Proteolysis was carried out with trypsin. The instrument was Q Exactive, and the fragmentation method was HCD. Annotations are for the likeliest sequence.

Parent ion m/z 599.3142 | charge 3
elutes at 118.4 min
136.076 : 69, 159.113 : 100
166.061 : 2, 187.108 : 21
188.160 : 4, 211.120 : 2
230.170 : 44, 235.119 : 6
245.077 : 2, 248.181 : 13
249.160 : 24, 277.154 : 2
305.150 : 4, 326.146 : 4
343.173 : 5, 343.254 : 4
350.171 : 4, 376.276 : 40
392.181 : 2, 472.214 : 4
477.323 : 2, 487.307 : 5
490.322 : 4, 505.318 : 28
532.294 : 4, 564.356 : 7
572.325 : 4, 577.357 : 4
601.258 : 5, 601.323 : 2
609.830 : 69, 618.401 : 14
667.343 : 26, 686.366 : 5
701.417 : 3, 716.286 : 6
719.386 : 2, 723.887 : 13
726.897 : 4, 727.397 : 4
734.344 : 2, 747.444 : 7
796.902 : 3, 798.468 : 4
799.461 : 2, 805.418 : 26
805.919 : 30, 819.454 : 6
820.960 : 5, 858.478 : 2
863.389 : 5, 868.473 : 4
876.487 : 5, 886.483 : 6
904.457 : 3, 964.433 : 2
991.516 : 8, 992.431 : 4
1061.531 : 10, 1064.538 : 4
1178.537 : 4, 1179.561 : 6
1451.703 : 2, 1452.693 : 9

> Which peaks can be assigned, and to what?
y1 +K[TMT6plex] (376.276), y2 +E (505.318), y3 +L (618.401), y4 +E (747.444), y5 +E (876.487), y6 +D (991.516), y8++ +AR (609.830), y9++ +D (667.343), y10++ +I (723.887), b2 +SV (187.108), b3 +Y (350.171), b7 (805.418), b10 +DEE (1178.537), y2-H2O (487.307), y5-H2O (858.478), y8-NH3++ (601.323), y11-NH3++ (796.902), a2 (159.113), internal-DE (245.077), internal-YI-CO (249.160), internal-YI (277.154), internal-DAR (343.173), internal-YID (392.181), internal-ARDE (472.214), imm. Y (136.076), whole tag (230.170)

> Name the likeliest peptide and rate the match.
SVYIDARDEELEK[TMT6plex] (0.99)

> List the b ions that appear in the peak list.
b2, b3, b7 and b10.

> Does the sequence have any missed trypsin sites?
1, C-terminal to R7.

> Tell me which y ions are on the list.
y1, y2, y3, y4, y5, y6, y8, y9 and y10.

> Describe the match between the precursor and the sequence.
From the calculated m/z, 599.3140, an error of +0.3 ppm follows.